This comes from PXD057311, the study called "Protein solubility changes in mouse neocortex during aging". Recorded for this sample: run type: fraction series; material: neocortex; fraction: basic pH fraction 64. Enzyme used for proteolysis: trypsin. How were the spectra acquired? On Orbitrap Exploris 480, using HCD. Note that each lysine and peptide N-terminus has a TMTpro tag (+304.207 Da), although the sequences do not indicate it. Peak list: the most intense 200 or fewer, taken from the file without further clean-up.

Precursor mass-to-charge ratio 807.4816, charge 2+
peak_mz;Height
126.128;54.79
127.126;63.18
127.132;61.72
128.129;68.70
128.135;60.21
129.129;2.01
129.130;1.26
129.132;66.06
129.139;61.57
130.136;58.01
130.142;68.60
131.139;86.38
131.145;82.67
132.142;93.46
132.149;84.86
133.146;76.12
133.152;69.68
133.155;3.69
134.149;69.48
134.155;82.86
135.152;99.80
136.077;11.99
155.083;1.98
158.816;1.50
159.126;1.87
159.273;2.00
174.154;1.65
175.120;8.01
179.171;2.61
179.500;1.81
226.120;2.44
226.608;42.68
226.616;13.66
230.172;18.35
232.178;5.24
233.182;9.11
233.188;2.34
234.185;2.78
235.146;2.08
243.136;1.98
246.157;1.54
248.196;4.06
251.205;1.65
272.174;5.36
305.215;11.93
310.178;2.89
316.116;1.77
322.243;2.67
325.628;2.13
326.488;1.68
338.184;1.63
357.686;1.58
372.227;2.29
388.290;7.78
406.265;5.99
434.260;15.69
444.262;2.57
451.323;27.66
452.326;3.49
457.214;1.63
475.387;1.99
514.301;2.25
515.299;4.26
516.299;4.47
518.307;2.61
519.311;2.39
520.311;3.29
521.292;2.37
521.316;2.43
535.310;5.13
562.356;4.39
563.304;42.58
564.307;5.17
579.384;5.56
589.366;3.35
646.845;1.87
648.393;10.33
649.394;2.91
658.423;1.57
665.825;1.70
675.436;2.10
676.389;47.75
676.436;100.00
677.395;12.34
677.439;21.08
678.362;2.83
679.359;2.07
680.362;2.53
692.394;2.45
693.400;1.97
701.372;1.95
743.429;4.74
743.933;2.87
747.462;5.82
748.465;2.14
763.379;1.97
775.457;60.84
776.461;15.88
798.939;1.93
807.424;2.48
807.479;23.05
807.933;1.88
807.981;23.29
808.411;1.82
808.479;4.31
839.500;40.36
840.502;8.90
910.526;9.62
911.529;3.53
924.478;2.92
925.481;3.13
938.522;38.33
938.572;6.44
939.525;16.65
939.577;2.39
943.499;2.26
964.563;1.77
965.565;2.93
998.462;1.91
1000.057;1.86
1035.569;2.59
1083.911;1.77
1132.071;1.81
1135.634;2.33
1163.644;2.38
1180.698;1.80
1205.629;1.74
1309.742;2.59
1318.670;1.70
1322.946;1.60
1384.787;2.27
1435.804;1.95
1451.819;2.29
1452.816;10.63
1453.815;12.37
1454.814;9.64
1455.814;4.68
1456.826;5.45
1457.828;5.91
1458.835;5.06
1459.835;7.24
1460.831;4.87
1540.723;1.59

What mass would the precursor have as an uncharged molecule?
1612.949 Da, i.e. (m/z − 1.00728) × 2.

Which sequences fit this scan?
EEIVYPQK (confidence 99%)

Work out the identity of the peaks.
676.436 y3, 135.152 reporter, 132.142 reporter, 131.139 reporter, 132.149 reporter, 134.155 reporter, 131.145 reporter, 133.146 reporter, 133.152 reporter, 134.149 reporter, 128.129 reporter, 130.142 reporter, 129.132 reporter, 127.126 reporter, 127.132 reporter, 129.139 reporter, 775.457 b4, 128.135 reporter, 130.136 reporter, 126.128 reporter, 676.389 b3, 563.304 b2, 839.500 y4, 938.522 b5, 451.323 y1, 807.981 parent++ 13C, 807.479 parent++, 677.439 y3 13C, 939.525 b5 13C, 776.461 b4 13C, 434.260 b1, 677.395 b3 13C, 136.077 immonium Y, 305.215 intact tag, 648.393 a3, 910.526 a5, 840.502 y4 13C, 938.572 y5, 406.265 a1, 747.462 a4, 579.384 y2, 564.307 b2 13C, 535.310 a2, 562.356 y2-NH3, 808.479 parent++ 13C2, 133.155 reporter, 911.529 a5 13C, 452.326 y1 13C, 649.394 a3 13C, 1035.569 b6, 226.120 internal PQ, 939.577 y5 13C, 1163.644 b7, 1135.634 a7, 748.465 a4 13C, 129.129 reporter, 243.136 internal EI, 1180.698 y7, 658.423 y3-H2O, 129.130 reporter

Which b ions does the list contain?
b1, b2, b3, b4, b5, b6 and b7.

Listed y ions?
y1, y2, y3, y4, y5 and y7.